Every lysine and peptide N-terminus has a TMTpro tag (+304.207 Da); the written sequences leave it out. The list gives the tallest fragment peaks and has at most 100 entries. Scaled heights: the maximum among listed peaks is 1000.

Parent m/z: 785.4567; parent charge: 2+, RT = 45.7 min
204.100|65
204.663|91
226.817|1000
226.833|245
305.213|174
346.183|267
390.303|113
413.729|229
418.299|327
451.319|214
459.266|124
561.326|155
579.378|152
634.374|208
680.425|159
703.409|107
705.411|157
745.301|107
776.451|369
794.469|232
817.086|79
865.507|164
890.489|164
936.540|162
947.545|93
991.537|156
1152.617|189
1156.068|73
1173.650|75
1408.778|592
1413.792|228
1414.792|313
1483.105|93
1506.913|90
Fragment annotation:
451.319 → y1 +K
579.378 → y2 +Q
680.425 → y3 +T
794.469 → y4 +N
865.507 → y5 +A
936.540 → y6 +A
1152.617 → y8 +SE
418.299 → b1 +L
634.374 → b3 +SE
705.411 → b4 +A
776.451 → b5 +A
890.489 → b6 +N
991.537 → b7 +T
390.303 → a1
305.213 → tag ion
Proposed sequence: LSEAANTQK [99%]
Mods: only the fixed ones; Chemical formula: C55[13C]14H118N14[15N]4O22; Calculated monoisotopic mass: 1568.9019 Da; Bonds covered: 7 of 8; Source protein: DUF4423 domain-containing protein (Bd0681, Q6MQ06); Location: 27-35; Protein's organism: Bdellovibrio bacteriovorus; Order not shown by the fragments: S2-E3

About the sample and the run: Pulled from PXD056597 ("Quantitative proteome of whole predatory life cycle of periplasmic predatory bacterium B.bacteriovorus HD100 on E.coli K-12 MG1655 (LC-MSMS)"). Organism: Bdellovibrio bacteriovorus HD100. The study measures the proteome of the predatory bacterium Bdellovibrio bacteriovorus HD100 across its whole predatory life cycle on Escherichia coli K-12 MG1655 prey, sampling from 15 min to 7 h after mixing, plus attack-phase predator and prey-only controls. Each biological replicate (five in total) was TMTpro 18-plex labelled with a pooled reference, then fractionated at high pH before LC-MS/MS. Sample details: strain: HD100 and K-12 MG1655; material: cell pellet; genotype: wild type; medium: Ca/HEPES buffer. Proteins were cut into peptides with trypsin. Measurements were performed with Orbitrap Fusion Lumos as the instrument.